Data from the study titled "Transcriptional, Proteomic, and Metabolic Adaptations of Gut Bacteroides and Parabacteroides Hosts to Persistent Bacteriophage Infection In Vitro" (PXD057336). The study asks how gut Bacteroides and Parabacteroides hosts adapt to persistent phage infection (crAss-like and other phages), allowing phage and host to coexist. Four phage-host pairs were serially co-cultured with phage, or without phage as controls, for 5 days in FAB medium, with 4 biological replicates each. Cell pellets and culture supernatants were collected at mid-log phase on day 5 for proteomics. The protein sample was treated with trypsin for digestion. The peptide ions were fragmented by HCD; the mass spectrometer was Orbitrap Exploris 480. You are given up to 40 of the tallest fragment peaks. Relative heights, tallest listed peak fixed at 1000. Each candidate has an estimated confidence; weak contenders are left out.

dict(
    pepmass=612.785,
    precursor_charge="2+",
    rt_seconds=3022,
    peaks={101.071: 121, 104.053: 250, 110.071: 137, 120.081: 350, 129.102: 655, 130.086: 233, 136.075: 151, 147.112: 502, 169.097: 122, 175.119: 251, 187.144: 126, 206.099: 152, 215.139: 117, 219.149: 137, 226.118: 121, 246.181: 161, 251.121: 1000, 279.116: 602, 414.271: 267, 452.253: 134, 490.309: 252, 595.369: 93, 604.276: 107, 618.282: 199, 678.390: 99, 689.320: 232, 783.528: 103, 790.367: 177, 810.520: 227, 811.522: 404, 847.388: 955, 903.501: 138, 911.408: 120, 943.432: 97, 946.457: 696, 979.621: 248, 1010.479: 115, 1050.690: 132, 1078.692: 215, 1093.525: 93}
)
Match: MFVGTAAQEDR
Estimated probability: 0.99
Chemical formula: C51H81N15O18S; Cleavages seen: 7 of 10; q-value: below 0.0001; Taxon: Bacteroides intestinalis
Fragment assignments: 175.119 is y1, 618.282 is y5, 689.320 is y6, 790.367 is y7, 847.388 is y8, 946.457 is y9, 1093.525 is y10, 279.116 is b2, 251.121 is a2, 604.276 is p-NH3++, 101.071 is imm. Q, 104.053 is imm. M, 120.081 is imm. F